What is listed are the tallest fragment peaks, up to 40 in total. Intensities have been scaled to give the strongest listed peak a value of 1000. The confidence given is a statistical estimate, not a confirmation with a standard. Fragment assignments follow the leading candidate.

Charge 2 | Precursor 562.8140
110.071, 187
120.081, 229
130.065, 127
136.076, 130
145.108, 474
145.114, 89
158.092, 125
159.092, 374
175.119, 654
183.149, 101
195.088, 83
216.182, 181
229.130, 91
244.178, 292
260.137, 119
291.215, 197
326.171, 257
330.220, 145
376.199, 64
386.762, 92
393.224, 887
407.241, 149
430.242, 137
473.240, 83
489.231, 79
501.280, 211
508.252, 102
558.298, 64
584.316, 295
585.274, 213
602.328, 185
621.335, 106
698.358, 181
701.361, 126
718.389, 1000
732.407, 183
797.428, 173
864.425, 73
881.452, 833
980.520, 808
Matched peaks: 175.12 -> y1 +R, 393.22 -> y3 +FA, 508.25 -> y4 +D, 621.34 -> y5 +L, 718.39 -> y6 +P, 881.45 -> y7 +Y, 244.18 -> b1 +(itraq4)-V, 407.24 -> b2 +Y, 732.41 -> b5 +PLD, 158.09 -> y1-NH3, 229.13 -> y2-NH3, 376.20 -> y3-NH3, 701.36 -> y6-NH3, 864.43 -> y7-NH3, 216.18 -> a1, 326.17 -> int PLD, 473.24 -> int PLDF, 489.23 -> int YPLD, 120.08 -> F immonium, 136.08 -> Y immonium, 145.11 -> tag ion
Possible sequences: {"(itraq4)-VYPLDFAR": "near certain"}
Modified residues: an iTRAQ 4-plex tag on the N-terminus | Theoretical neutral mass: 1123.6148 Da | Error: -1.2 ppm | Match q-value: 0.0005 | Neutral mass: 1123.613 Da | Peptide ends: one end was not made by the enzyme

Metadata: Sample source (organism): Mus musculus. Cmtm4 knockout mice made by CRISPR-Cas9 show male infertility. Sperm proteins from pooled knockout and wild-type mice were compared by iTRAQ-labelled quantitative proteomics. Sample conditions: material: sperm; itraq mix: Cmtm4 knockout and wild type. The proteins had been digested by trypsin. MS used: Q Exactive.